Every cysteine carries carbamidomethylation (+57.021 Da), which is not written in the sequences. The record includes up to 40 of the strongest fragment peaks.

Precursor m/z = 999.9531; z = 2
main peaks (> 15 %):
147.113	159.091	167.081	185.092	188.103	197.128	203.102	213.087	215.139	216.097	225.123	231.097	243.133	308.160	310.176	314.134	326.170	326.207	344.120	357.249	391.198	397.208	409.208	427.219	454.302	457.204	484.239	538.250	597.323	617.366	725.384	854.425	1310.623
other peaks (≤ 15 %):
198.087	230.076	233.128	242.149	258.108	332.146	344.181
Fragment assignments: 147.113 -> y(1), 357.249 -> y(3), 454.302 -> y(4), 617.366 -> y(5), 216.097 -> b(2), 198.087 -> b(2)-H2O, 188.103 -> a(2), 159.091 -> immonium W
Top candidate: NTYGWSSALDGDDYPPLK [90%]
Molecular formula: C90H127N21O31; Calculated mass: 1997.9007 Da; Precursor mass error: -4.5 ppm
Apparently also in the isolation window: ELTTEIDNNIEQISSYK (2+, m/z 998.99): 243.133 -> b(2), 310.176 -> y(2), 344.181 -> b(3), 397.208 -> y(3), 484.239 -> y(4), 597.323 -> y(5), 725.384 -> y(6), 854.425 -> y(7), 1310.623 -> y(11)

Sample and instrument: The proteins had been digested by trypsin. Fragmentation was done with HCD.